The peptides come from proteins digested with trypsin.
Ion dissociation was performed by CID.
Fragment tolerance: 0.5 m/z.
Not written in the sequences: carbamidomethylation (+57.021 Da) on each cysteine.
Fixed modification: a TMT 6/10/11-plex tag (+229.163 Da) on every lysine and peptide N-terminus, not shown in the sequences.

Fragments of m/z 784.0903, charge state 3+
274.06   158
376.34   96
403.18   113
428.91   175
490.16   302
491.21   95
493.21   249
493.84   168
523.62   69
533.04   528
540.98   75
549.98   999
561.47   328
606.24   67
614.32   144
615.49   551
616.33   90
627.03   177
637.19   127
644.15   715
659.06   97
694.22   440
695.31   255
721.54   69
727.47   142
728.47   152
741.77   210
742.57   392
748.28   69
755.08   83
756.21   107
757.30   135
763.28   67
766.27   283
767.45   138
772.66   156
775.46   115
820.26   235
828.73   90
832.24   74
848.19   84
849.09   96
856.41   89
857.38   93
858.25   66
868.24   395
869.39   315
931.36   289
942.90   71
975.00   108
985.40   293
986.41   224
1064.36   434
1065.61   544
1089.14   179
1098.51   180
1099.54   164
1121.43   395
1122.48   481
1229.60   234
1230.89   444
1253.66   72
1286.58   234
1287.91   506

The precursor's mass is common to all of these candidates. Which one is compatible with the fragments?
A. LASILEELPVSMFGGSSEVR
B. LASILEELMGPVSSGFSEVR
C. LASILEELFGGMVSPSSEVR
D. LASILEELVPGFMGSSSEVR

B fits best. Matched b and y ions per candidate: 11 for A, 20 for B, 11 for C and 12 for D.

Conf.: 0.99
Peaks accounted for: 274.06 (y(2)), 403.18 (y(3)), 490.16 (y(4)), 637.19 (y(5)), 694.22 (y(6)), 868.24 (y(8)), 1064.36 (y(10)), 533.04 (y(10)++), 1121.43 (y(11)), 561.47 (y(11)++), 627.03 (y(12)++), 748.28 (y(14)++), 614.32 (b(4)), 727.47 (b(5)), 856.41 (b(6)), 985.40 (b(7)), 1098.51 (b(8)), 1229.60 (b(9)), 1286.58 (b(10)), 644.15 (b(10)++), 741.77 (b(12)++), 828.73 (b(14)++), 857.38 (b(15)++), 931.36 (b(16)++), 763.28 (y(7)-H2O), 523.62 (y(10)-H2O++), 491.21 (y(4) M+1), 695.31 (y(6) M+1), 986.41 (b(7) M+1)